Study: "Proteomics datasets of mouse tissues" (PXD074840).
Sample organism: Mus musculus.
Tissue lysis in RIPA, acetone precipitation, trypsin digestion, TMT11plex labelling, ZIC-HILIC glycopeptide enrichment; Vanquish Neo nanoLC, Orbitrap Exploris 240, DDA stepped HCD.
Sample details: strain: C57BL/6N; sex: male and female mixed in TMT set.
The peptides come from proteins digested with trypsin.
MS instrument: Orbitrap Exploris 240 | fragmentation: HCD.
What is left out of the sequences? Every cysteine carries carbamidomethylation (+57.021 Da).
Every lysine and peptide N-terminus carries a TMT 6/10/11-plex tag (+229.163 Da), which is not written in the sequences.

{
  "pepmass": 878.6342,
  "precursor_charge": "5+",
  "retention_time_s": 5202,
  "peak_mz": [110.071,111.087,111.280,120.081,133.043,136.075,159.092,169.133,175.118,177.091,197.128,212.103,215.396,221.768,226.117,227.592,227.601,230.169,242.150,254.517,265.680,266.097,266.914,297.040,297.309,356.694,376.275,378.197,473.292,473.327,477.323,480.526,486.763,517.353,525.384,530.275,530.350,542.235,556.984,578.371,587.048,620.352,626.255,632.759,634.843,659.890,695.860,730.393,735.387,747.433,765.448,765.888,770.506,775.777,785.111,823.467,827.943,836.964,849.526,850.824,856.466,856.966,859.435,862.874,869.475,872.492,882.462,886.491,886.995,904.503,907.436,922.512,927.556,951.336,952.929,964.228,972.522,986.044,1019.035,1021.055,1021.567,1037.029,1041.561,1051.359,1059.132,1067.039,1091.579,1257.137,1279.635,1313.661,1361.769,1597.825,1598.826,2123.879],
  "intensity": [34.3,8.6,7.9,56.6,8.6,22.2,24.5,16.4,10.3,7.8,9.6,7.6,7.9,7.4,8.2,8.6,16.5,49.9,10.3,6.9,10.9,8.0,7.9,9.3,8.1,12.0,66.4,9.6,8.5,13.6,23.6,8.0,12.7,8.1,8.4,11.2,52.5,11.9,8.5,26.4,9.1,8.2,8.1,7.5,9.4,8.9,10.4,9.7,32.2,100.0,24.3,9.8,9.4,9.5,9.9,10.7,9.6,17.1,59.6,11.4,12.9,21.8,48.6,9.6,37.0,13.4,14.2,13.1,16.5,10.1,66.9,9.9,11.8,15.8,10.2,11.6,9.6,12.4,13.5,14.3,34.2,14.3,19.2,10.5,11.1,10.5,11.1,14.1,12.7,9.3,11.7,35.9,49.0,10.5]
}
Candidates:
* NADLSELQEIASEPDSTHVYNVAEFDLMHTVVESLTR (confidence 60%)
Measured neutral mass: 4388.135 Da
Identified fragments: 175.118 y1, 904.503 y8, 1041.561 y9, 530.275 b3, 730.393 b5, 859.435 b6, 972.522 b7, 886.491 y8-18, 634.843 y11-17^2, 765.888 y13-17^2, 110.071 Imm-H, 120.081 Imm-F, 136.075 Imm-Y, 230.169 whole tag